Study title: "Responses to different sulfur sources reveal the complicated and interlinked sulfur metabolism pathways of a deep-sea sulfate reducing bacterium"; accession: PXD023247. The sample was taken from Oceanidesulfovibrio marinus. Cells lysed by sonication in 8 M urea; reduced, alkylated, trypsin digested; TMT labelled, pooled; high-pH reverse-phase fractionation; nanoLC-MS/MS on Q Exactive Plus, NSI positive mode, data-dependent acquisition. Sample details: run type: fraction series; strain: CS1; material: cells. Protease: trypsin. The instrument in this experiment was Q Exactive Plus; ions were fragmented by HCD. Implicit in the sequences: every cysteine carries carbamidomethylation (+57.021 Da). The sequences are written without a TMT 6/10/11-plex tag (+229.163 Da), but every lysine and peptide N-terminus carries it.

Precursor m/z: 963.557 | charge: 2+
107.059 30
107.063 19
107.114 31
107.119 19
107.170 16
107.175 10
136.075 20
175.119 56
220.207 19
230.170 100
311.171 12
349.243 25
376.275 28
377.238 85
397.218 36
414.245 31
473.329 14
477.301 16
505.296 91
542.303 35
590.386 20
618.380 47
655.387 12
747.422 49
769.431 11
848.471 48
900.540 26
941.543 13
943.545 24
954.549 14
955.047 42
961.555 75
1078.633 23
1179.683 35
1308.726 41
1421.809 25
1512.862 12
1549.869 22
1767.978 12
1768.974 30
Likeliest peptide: FQIETLPVNIGAPAAR, 99%
Modifications: only the fixed ones
Molecular formula: C85[13C]4H145N22[15N]O24
Calculated mass: 1925.0937 Da
Explained intensity: 77%
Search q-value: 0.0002
Observed mass: 1925.099 Da
What each peak is:
y1	175.119
tag ion	230.170
int(PVN)	311.171
a1	349.243
b1	377.238
y4-NH3	397.218
y4	414.245
a2	477.301
b2	505.296
y6	542.303
a3	590.386
b3	618.380
y7	655.387
b4	747.422
y8	769.431
b5	848.471
b6-H2O	943.545
parent-H2O^2	954.549
parent-NH3^2	955.047
b6	961.555
y11	1078.633
y12	1179.683
y13	1308.726
y14	1421.809
b12	1512.862
y15	1549.869